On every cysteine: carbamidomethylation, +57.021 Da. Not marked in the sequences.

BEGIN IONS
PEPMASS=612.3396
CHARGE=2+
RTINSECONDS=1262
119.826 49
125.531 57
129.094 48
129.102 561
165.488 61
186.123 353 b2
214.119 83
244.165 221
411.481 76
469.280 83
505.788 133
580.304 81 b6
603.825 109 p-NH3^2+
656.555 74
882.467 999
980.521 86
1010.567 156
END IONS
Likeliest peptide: KGAEPPAPLTSR
Probability correct: 60%
Alternatives: n/a

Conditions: Taxon: Homo sapiens. Sample details: material: retinal pigment epithelium, organelle-enriched fraction; clinical group: early AMD (Minnesota Grading System stage 2). Digestion: trypsin. Run on Orbitrap Fusion Lumos.